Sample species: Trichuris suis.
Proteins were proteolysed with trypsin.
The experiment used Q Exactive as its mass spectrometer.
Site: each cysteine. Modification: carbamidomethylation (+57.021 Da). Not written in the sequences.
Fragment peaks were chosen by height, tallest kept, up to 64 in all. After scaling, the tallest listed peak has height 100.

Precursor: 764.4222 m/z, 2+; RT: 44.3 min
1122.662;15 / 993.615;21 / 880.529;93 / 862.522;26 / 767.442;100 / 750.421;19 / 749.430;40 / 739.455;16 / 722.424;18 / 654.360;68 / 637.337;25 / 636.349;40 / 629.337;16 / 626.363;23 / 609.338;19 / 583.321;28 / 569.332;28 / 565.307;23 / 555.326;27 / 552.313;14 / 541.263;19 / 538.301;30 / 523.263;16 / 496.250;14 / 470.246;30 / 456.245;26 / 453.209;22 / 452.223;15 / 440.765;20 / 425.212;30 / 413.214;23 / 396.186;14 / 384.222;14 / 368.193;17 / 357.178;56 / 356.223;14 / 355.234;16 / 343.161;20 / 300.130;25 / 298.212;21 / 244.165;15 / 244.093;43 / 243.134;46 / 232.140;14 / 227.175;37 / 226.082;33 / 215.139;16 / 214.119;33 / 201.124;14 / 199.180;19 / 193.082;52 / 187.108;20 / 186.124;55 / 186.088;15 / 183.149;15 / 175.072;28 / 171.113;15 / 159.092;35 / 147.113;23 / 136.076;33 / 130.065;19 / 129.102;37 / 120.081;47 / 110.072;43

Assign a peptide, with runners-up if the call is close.
IGGGQGIAILLENVSS (high)

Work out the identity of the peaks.
193.082 (y2 +SS); 171.113 (b2 +IG); 413.214 (b5 +GGQ); 583.321 (b7 +GI); 654.360 (b8 +A); 767.442 (b9 +I); 880.529 (b10 +L); 993.615 (b11 +L); 1122.662 (b12 +E); 175.072 (y2-H2O); 396.186 (b5-NH3); 452.223 (b6-H2O); 453.209 (b6-NH3); 565.307 (b7-H2O); 636.349 (b8-H2O); 637.337 (b8-NH3); 749.430 (b9-H2O); 750.421 (b9-NH3); 862.522 (b10-H2O); 555.326 (a7); 626.363 (a8); 298.212 (internal IAI); 300.130 (internal GGGQ); 343.161 (internal ENV); 355.234 (internal GIAI); 357.178 (internal LEN); 456.245 (internal LENV)

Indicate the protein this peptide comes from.
Acetyl-CoA C-acetyltransferase (M513_10372, A0A085NEL3), residues 382 to 397.